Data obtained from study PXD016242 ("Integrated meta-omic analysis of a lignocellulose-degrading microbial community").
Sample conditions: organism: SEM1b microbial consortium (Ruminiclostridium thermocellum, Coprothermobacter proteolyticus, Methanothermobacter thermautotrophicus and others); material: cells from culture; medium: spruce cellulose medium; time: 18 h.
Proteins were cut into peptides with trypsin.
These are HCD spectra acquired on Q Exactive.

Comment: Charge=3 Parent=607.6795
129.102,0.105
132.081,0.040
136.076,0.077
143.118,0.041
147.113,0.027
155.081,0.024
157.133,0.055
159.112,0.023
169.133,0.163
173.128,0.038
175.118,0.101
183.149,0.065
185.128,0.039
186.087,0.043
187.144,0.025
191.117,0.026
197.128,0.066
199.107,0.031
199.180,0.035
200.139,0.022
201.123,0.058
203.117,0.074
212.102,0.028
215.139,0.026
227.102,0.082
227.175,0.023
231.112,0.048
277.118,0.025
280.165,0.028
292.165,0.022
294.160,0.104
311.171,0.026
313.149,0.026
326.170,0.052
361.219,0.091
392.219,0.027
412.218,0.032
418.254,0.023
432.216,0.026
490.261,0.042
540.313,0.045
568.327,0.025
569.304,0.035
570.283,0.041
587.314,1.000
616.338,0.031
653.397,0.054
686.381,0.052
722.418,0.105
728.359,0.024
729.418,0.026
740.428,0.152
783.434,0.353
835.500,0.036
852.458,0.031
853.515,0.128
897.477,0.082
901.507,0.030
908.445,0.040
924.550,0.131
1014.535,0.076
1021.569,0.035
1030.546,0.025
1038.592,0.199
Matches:
* KPNTVLSLANPVPEVSR | very strong
PTMs: none; Elemental formula: C80H137N23O25; Calculated monoisotopic mass: 1820.0156 Da; Intensity explained: 77%; Bond coverage: 11 of 16; Protein: Malate oxidoreductase (COPRO5265_0583, B5Y841)
Peak annotations: 157.13: internal LA-CO, 169.13: internal PV-CO, 173.13: internal TV-CO, 175.12: y1, 185.13: internal LA, 186.09: internal AN, 197.13: internal PV, 199.11: internal PE-CO, 201.12: internal TV, 212.10: internal PN, 227.10: internal PE, 294.16: y5^2+, 311.17: internal NPV, 313.15: internal PNT, 326.17: internal VPE, 361.22: y3, 392.22: y7^2+, 412.22: internal PNTV, 418.25: b8-H2O^2+, 490.26: y4, 540.31: b5, 568.33: b11^2+, 569.30: y5-H2O, 570.28: y5-NH3, 587.31: y5, 653.40: b6, 686.38: y6, 722.42: b7-H2O, 740.43: b7, 783.43: y7, 835.50: b8-H2O, 853.52: b8, 897.48: y8, 924.55: b9, 1021.57: b10-NH3, 1038.59: b10